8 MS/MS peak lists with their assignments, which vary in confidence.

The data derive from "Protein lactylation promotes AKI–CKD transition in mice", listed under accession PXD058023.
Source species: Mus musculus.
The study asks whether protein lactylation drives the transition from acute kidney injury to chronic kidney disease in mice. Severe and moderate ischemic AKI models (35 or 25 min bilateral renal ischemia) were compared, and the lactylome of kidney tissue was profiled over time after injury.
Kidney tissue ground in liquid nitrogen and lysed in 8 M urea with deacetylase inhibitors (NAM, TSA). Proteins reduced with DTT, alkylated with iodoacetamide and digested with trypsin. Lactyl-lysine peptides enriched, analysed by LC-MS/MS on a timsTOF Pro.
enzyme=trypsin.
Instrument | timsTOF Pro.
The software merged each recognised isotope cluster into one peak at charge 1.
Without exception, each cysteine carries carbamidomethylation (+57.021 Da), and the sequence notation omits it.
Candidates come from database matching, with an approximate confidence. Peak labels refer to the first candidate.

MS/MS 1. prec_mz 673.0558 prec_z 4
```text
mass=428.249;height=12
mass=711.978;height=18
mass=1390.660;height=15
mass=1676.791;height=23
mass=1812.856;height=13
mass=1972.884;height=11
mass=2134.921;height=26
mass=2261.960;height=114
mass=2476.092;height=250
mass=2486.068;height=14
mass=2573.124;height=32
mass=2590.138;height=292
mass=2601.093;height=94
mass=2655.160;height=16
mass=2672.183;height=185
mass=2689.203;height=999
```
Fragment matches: precursor at 2689.20 | y21 at 2590.14 | y20 at 2476.09 | y19 at 2261.96 | y21-NH3 at 2573.12 | y12 at 1390.66 | y16 at 1812.86 | b3 at 428.25 | y17 at 1972.88
ID: VNK[+86.0368]ECCHGDLLECADDRAELAK
Estimated probability: 40%

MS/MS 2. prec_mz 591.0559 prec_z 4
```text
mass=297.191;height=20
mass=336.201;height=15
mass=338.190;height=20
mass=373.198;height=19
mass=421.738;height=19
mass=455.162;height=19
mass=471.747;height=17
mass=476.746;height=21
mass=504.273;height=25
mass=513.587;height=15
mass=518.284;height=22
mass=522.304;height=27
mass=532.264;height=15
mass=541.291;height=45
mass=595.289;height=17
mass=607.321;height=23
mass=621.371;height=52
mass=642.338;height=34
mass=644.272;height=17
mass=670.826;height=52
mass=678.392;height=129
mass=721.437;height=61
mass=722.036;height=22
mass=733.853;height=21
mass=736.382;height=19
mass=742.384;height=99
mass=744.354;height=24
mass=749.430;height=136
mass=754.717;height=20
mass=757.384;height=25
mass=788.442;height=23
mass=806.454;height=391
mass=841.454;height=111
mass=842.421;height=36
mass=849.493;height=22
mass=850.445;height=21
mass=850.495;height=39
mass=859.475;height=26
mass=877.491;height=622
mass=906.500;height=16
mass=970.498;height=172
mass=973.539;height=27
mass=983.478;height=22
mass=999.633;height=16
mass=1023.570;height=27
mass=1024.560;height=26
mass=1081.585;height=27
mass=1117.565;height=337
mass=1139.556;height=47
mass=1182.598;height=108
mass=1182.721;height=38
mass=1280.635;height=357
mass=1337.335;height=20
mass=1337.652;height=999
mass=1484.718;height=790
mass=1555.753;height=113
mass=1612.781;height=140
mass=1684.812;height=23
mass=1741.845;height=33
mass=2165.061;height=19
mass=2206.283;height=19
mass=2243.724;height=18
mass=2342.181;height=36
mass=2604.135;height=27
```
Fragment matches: y11 at 1337.65 | y12 at 1484.72 | b9 at 877.49 | b8 at 806.45 | y10 at 1280.64 | y9 at 1117.57 | y8 at 970.50 | y14 at 1612.78 | b7 at 749.43 | b6 at 678.39 | y13 at 1555.75 | y7 at 841.45 | y6 at 742.38 | a7 at 721.44 | b5 at 621.37 | b11^2+ at 541.29 | y15^2+ at 842.42 | int VHAK[+86.0368] at 522.30 | b11 at 1081.59 | b10 at 1024.56 | b9-H2O at 859.48 | y4 at 504.27 | b8-H2O at 788.44 | a9 at 849.49 | y12-H2O^2+ at 733.85 | y8-H2O^2+ at 476.75 | y20^3+ at 754.72 | y9^3+ at 373.20 | b3 at 336.20
ID: VVHAK[+86.0368]GAGAFGYFEVTHDITR
Estimated probability: 90%

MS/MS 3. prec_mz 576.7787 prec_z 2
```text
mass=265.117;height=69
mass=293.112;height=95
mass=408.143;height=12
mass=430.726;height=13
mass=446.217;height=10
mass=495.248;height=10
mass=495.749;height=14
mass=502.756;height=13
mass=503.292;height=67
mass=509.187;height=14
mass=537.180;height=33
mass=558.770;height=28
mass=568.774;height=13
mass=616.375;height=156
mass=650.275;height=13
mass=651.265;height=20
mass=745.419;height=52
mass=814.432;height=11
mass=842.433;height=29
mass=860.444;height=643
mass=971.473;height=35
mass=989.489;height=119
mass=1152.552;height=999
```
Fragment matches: precursor at 1152.55 | y6 at 860.44 | y4 at 616.38 | y7 at 989.49 | b2 at 293.11 | a2 at 265.12 | y3 at 503.29 | y5 at 745.42 | y7-H2O at 971.47 | b4 at 537.18 | y6-H2O at 842.43 | a4 at 509.19 | y6^2+ at 430.73 | b3 at 408.14 | y7^2+ at 495.25
ID: YEDEINK[+86.0368]R
Estimated probability: 90%

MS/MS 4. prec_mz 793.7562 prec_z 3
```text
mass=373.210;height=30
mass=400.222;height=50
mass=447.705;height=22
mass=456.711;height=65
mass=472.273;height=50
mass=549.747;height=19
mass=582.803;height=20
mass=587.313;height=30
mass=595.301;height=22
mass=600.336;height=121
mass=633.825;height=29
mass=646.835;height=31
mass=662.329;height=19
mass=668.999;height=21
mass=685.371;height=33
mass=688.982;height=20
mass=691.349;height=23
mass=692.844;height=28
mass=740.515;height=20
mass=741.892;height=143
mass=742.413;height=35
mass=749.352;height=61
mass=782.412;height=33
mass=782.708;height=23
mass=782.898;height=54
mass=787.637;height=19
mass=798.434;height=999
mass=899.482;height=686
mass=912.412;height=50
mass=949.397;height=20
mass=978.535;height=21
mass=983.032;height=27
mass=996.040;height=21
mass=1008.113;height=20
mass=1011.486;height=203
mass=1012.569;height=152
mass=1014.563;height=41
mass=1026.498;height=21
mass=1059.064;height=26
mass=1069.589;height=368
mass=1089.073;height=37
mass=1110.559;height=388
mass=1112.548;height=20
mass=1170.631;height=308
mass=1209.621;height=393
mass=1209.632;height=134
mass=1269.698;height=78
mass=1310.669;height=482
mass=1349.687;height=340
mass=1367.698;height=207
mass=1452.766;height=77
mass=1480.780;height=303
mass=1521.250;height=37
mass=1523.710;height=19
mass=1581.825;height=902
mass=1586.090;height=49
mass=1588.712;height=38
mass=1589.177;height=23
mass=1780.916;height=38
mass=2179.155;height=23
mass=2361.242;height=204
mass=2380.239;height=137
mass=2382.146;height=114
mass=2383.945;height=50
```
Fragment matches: y8 at 798.43 | b14 at 1581.83 | y9 at 899.48 | b11 at 1310.67 | b10 at 1209.62 | b9 at 1110.56 | y11 at 1069.59 | b12-H2O at 1349.69 | y12 at 1170.63 | b13 at 1480.78 | b12 at 1367.70 | b8 at 1011.49 | y10 at 1012.57 | y6 at 600.34 | y13 at 1269.70 | b7^2+ at 456.71 | b6 at 749.35 | b14-NH3^2+ at 782.90 | b7 at 912.41 | b14-H2O^2+ at 782.41 | b11-H2O^2+ at 646.84 | int TGIT at 373.21 | b7-H2O^2+ at 447.71
ID: HQPDGK[+86.0368]YVVVTGITPTPLGEGK
Estimated probability: 40%

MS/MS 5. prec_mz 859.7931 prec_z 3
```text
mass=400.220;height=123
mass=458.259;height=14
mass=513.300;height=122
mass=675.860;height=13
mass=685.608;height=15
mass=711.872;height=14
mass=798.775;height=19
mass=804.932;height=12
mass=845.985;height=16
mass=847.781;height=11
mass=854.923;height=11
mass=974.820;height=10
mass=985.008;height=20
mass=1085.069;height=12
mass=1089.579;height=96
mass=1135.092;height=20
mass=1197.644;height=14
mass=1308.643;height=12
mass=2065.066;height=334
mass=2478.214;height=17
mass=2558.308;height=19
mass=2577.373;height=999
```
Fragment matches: precursor at 2577.37 | y19 at 2065.07 | b3 at 400.22 | b4 at 513.30 | y20^2+ at 1089.58 | y11 at 1308.64
ID: GQK[+86.0368]IPIFSAAGLPHNEIAAQICR
Estimated probability: 40%

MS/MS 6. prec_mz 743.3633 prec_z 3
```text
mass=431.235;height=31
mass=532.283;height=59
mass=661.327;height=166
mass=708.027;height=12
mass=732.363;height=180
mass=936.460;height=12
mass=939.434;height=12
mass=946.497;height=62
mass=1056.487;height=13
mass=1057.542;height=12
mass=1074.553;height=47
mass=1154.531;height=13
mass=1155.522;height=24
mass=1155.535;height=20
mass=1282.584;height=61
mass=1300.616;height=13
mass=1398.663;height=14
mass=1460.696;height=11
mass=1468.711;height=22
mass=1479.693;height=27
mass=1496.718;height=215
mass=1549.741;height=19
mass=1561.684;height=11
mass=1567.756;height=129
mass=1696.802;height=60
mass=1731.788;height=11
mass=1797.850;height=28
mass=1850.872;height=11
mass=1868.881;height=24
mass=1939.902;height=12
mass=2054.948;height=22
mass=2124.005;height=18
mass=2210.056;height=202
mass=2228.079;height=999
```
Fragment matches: precursor at 2228.08 | b13 at 1496.72 | y7 at 732.36 | y6 at 661.33 | b14 at 1567.76 | y8 at 946.50 | b12 at 1282.58 | b15 at 1696.80 | y5 at 532.28 | y9 at 1074.55 | y4 at 431.24 | b16 at 1797.85 | b13-NH3 at 1479.69 | b17 at 1868.88 | b14-H2O at 1549.74 | b11 at 1154.53 | y19-NH3^2+ at 1056.49 | b8 at 939.43 | b18 at 1939.90 | b17-H2O at 1850.87
ID: VSSFYHAFSGAQK[+86.0368]AETAANR
Estimated probability: 40%

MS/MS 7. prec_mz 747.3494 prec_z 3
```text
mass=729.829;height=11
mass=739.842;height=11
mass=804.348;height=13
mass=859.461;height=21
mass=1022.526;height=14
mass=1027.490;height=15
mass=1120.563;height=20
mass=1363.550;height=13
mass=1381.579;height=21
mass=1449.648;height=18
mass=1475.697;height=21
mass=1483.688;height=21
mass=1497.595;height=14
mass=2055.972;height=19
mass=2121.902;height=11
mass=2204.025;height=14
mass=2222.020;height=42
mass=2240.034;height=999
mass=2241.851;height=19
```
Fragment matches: precursor at 2240.03 | b11 at 1381.58 | y7 at 859.46 | y16^2+ at 1027.49 | y8 at 1022.53 | b11-H2O at 1363.55 | y13-NH3^2+ at 804.35
ID: GESK[+86.0368]KDDEENYLDLFSHK
Estimated probability: 20%
Alternative assignments: GESKK[+86.0368]DDEENYLDLFSHK, 15%

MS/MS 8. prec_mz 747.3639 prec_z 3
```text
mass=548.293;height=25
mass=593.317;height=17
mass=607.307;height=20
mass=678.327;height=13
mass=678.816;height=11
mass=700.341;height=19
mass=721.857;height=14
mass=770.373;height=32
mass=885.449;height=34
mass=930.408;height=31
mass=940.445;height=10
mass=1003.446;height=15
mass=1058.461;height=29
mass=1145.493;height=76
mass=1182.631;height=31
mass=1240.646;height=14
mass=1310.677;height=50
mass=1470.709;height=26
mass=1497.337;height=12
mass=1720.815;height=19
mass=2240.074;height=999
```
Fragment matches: precursor at 2240.07 | y10 at 1145.49 | b12 at 1310.68 | b7 at 885.45 | y6 at 770.37 | y7 at 930.41 | b10 at 1182.63 | y9 at 1058.46 | b13 at 1470.71 | b9^2+ at 548.29 | y5 at 607.31 | b15 at 1720.82 | y12^2+ at 678.33
ID: GKPVEK[+86.0368]CPLSGACYSPEFK
Estimated probability: 20%
Alternative assignments: GK[+86.0368]PVEKCPLSGACYSPEFK, 20%